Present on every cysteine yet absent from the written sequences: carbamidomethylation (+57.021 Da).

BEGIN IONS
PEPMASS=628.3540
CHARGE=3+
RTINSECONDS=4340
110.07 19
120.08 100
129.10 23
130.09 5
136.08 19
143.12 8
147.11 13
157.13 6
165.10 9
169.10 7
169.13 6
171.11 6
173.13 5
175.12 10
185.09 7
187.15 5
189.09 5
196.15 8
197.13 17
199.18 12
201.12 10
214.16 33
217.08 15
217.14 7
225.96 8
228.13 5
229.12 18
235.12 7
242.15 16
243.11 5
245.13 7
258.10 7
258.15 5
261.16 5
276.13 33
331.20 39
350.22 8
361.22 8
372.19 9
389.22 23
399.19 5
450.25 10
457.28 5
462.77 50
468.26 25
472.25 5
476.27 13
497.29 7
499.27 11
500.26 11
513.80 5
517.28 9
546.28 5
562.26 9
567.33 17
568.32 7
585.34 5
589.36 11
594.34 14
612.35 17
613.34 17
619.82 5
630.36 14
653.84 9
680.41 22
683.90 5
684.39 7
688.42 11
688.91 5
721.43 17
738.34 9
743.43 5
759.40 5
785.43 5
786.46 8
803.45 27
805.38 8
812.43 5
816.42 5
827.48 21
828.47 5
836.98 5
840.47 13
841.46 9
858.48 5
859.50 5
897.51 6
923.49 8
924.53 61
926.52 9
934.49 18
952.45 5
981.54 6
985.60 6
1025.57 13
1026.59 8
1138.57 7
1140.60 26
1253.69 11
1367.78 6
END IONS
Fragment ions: 147.11 -> y1 +K | 331.20 -> y3 +P[Oxidation]A | 468.26 -> y4 +H | 567.33 -> y5 +V | 680.41 -> y6 +L | 827.48 -> y7 +F | 924.53 -> y8 +P | 462.77 -> y8^2 | 1025.57 -> y9 +T | 1140.60 -> y10 +D | 1253.69 -> y11 +I | 683.90 -> y12^2 +I | 242.15 -> b2 +QL | 389.22 -> b3 +F | 517.28 -> b4 +Q | 630.36 -> b5 +I | 743.43 -> b6 +I | 858.48 -> b7 +D | 129.10 -> y1-H2O | 130.09 -> y1-NH3 | 201.12 -> y2-NH3 | 450.25 -> y4-H2O | 372.19 -> b3-NH3 | 499.27 -> b4-H2O | 500.26 -> b4-NH3 | 612.35 -> b5-H2O | 613.34 -> b5-NH3 | 840.47 -> b7-H2O | 841.46 -> b7-NH3 | 214.16 -> a2 | 361.22 -> a3 | 185.09 -> P[Oxidation]A internal | 189.09 -> DT-CO internal | 217.08 -> DT internal | 217.14 -> PF-CO internal | 229.12 -> ID internal | 245.13 -> PF internal | 261.16 -> LF internal | 276.13 -> FQ internal | 350.22 -> LVH internal | 497.29 -> FLVH internal | 594.34 -> PFLVH internal | 110.07 -> imm. H | 120.08 -> imm. F | 684.39 -> y12^2 iso1
Sequence: QLFQIIDTPFLVHP[Oxidation]AK
Chance of being right: 0.75
Lower-ranked matches: anything else [0.25]
Measured neutral mass: 1882.040 Da

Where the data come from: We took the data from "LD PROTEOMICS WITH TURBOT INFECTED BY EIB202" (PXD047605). The specimen is from Scophthalmus maximus. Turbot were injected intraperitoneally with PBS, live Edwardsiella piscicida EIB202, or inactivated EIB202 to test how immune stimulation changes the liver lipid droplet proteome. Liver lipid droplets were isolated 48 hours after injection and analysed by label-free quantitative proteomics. Recorded for this sample: material: liver lipid droplets; time: 48 hours post-injection; treatment: PBS injection (control). Proteins were subjected to digestion with trypsin. Fragmentation by HCD; spectra measured on Q Exactive HF.